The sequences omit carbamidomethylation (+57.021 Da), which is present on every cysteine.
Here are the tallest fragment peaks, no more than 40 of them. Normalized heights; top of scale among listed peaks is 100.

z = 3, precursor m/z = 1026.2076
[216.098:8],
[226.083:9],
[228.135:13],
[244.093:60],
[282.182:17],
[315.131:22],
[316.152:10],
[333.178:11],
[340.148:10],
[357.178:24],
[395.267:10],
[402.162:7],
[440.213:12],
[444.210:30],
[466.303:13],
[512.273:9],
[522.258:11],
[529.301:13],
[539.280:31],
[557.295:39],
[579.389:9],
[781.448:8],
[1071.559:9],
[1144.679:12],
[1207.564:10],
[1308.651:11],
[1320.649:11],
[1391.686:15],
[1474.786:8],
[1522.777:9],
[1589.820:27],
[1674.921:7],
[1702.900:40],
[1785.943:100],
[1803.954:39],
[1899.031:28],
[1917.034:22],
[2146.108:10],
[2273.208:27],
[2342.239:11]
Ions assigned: 316.152 = b3, 444.210 = b4, 557.295 = b5, 2146.108 = b20, 539.280 = b5-H2O, 1899.031 = b18-NH3, 2342.239 = b22-H2O, 529.301 = a5, 282.182 = internal LPA, 315.131 = internal NEA, 357.178 = internal DQL, 395.267 = internal LPAL, 402.162 = internal NEAS, 466.303 = internal PALLA, 579.389 = internal PALLAL
Peptide candidates: {"TVDQLPALLALSDLHLTNDDLTLLNEASA": "low"}
Measured neutral mass: 3075.601 Da

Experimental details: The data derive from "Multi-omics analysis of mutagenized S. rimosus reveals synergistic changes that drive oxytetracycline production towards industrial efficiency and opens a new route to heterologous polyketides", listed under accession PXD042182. organism=Streptomyces rimosus subsp. rimosus. Experimental condition: material: cells. The digest was prepared with trypsin. Mass spectrometer used: Q Exactive HF. Processing: isotope clusters collapsed and converted to charge 1; other peaks left as measured.